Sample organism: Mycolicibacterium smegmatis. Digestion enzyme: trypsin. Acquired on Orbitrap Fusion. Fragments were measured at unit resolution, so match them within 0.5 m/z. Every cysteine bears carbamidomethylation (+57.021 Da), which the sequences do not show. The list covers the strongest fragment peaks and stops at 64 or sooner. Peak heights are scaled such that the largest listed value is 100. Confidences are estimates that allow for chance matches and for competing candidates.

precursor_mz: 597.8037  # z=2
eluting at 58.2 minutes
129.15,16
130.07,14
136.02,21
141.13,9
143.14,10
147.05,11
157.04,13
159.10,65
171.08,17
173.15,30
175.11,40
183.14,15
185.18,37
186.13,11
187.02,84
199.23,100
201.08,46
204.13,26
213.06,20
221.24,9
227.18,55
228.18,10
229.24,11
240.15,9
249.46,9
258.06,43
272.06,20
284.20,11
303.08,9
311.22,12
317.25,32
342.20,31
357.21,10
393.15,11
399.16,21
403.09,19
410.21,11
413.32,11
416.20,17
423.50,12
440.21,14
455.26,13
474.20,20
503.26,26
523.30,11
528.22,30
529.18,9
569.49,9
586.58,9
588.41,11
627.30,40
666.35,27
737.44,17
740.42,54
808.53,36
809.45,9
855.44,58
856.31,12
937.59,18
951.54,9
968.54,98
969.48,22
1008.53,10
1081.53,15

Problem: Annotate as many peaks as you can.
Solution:
129.15: y1-18
136.02: immonium Y
147.05: y1
159.10: a2
187.02: b2
204.13: y2
240.15: b3-18
258.06: b3
317.25: y3
416.20: y4
440.21: b5-18
503.26: y5
666.35: y6
737.44: y7
808.53: y8
809.45: y8 isotope
937.59: y9
1008.53: y10

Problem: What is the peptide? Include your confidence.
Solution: DAAEAAYSVIGK (0.99)

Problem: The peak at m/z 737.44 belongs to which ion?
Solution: The identity of the m/z 737.44 peak is y7: the last 7 residues (AYSVIGK), charge 1+.

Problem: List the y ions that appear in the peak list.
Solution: y1, y2, y3, y4, y5, y6, y7, y8, y9 and y10.

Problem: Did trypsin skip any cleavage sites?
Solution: None present.